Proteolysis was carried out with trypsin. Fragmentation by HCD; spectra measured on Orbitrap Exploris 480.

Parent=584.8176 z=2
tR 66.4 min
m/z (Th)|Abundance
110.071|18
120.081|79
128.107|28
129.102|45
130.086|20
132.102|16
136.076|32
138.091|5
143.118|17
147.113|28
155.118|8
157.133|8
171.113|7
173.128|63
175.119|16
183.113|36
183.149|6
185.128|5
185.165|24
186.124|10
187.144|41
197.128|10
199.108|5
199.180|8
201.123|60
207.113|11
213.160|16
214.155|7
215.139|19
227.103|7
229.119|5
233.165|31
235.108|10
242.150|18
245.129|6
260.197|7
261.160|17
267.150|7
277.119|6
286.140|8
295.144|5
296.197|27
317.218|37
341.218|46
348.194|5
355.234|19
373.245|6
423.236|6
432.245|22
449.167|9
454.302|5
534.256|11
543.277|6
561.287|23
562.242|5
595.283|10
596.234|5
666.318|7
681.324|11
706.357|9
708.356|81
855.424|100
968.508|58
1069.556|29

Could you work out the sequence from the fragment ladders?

The precursor ion (m/z 584.8176, charge 2+) has a neutral mass of 1167.621 Da.

The y ladder begins at 19.018 (water plus a proton) and is read from the C-terminus:
y1 147.113: +128.095 = K
y2 260.197: +113.084 = L/I
y3 317.218: +57.021 = G
y4 432.245: +115.027 = D
y5 561.287: +129.042 = E
y6 708.356: +147.069 = F
y7 855.424: +147.068 = F
y8 968.508: +113.084 = L/I
y9 1069.556: +101.048 = T
From the final y ion to the whole peptide (MH+): 99.07 = V

Peptide: VTLFFEDGIK | calculated mass: 1167.618 Da. The ladders do not distinguish L from I.

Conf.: 0.99
Fragment annotation: 855.424 (y7); 708.356 (y6); 120.081 (imm. F); 173.128 (a2); 201.123 (b2); 968.508 (y8); 129.102 (y1-H2O); 187.144 (int. TL-CO); 317.218 (y3); 183.113 (b2-H2O); 233.165 (int. LF-CO); 1069.556 (y9); 147.113 (y1); 296.197 (b3-H2O); 561.287 (y5); 432.245 (y4); 130.086 (y1-NH3); 215.139 (int. TL); 261.160 (int. LF); 143.118 (int. GI-CO); 197.128 (int. TL-H2O); 449.167 (int. FEDG); 286.140 (int. DGI); 260.197 (y2); 171.113 (int. GI); 267.150 (int. FF-CO); 277.119 (int. FE); 543.277 (y5-H2O); 295.144 (int. FF)